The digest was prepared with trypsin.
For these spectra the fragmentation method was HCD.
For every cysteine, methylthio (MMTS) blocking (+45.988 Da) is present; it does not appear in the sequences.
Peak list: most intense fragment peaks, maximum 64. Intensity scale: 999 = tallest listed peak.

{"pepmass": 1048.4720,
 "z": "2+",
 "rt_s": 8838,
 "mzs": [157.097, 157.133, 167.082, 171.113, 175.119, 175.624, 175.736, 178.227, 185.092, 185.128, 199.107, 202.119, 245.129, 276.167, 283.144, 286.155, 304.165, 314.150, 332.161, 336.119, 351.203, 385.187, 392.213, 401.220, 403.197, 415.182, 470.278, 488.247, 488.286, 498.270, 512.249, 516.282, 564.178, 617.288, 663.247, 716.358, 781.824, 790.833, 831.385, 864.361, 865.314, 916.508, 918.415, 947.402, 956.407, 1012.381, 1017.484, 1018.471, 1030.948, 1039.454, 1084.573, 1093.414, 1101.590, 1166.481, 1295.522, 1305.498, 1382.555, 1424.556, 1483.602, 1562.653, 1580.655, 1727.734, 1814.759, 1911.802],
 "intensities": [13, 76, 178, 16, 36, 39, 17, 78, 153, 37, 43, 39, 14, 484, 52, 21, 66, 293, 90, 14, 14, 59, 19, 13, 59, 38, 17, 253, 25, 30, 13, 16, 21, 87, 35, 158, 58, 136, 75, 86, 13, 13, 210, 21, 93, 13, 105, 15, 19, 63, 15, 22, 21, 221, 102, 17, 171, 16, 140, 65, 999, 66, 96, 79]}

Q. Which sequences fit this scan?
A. {"ALPSFPTSECVSDVEPDTR": "confident, 99%"}

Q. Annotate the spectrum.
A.
157.097: int. PS-CO
157.133: a2
167.082: int. PS-H2O
171.113: int. PT-CO
175.119: y1
185.092: int. PS
185.128: b2
199.107: int. PT
245.129: int. FP
276.167: y2
314.150: int. PSF-H2O
332.161: int. PSF
351.203: b4-H2O
415.182: int. PTSE
488.247: y4
488.286: a5
498.270: b5-H2O
516.282: b5
564.178: int. PTSEC
617.288: y5
663.247: int. PTSECV
716.358: y6
781.824: y14-H2O++
790.833: y14++
831.385: y7
864.361: y15++
918.415: y8
947.402: y17-H2O++
956.407: y17++
1017.484: y9
1039.454: parent-H2O++
1166.481: y10
1295.522: y11
1382.555: y12
1483.602: y13
1562.653: y14-H2O
1580.655: y14
1727.734: y15
1814.759: y16
1911.802: y17

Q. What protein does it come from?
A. ATP-dependent RNA helicase DDX54 (Ddx54, Q8K4L0), residues 63 to 81.

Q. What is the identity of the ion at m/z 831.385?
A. Identity of m/z 831.385: y7 - the last 7 residues (DVEPDTR), charge 1+.